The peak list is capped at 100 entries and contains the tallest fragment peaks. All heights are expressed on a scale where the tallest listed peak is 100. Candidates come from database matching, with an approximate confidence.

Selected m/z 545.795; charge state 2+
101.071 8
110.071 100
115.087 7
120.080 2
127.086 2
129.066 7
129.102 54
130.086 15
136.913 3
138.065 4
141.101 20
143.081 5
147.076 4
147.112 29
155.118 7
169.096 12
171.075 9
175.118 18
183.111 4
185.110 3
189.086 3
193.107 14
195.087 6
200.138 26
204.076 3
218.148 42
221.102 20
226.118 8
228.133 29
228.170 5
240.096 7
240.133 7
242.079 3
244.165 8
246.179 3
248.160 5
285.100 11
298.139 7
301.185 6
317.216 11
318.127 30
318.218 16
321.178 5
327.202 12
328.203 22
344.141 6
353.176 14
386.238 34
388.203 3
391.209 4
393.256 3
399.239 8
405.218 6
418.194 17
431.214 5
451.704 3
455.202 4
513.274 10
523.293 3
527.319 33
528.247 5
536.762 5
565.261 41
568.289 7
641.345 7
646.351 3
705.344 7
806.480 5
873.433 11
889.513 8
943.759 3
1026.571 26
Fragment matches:
147.112: y1
218.148: y2
386.238: y4
523.293: y5
806.480: y8
285.100: b2
455.202: b4
568.289: b5
705.344: b6
353.176: b6²⁺
873.433: b8
129.102: y1-H2O
130.086: y1-NH3
200.138: y2-H2O
889.513: y9-CH4SO
221.102: b2-CH4SO
391.209: b4-CH4SO
641.345: b6-CH4SO
240.133: int(PAA)
110.071: imm H
ID: HM[Oxidation]AVLHPAAK [very high]
Mods: oxidation on M2 | Chemical formula: C48H79N15O12S | Matched intensity: 45% | From protein: T-complex protein 1 subunit delta (DASC09_012760, A0AAV5QGW1) | Observed mass: 1089.575 Da | Residues whose order the peaks leave open: H1-M2, A3-V4, P7-A8

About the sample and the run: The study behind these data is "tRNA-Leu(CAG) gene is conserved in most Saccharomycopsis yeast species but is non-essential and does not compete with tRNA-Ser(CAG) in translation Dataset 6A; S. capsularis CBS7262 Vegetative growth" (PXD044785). Material from Saccharomycopsis capsularis was analysed. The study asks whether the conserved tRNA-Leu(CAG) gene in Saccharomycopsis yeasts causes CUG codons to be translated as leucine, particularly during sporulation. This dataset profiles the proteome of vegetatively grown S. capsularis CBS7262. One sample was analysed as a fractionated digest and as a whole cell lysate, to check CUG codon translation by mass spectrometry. Experimental condition: strain: CBS7262; material: cells; time: vegetative growth, 3 days; medium: YPD agar. Protein digestion was performed with trypsin. Spectra were acquired on Q Exactive. The peak lists were processed by MaxQuant, which moves fragments of known charge to their 1+ m/z.